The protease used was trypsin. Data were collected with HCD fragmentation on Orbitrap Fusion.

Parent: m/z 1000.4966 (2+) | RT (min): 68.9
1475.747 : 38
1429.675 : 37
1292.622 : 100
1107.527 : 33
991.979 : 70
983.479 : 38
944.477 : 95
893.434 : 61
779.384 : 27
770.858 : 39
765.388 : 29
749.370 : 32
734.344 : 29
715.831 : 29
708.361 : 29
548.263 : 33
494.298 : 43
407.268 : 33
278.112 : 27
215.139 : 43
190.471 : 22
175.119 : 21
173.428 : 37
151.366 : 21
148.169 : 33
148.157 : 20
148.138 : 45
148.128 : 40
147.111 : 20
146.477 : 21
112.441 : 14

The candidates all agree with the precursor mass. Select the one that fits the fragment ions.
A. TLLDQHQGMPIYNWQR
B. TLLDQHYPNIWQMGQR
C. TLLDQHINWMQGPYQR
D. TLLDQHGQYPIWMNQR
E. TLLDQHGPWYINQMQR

Best fit: D
Match counts for b and y ions: 8 for A, 7 for B, 7 for C, 12 for D and 8 for E.

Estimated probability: 99%
Identified fragments: y1 (175.119), b2 (215.139), y4 (548.263), b6 (708.361), y5 (734.344), b7 (765.388), y12-NH3++ (770.858), y12++ (779.384), b8 (893.434), y7 (944.477), parent-NH3++ (991.979), y8 (1107.527), y10 (1292.622), y11 (1429.675)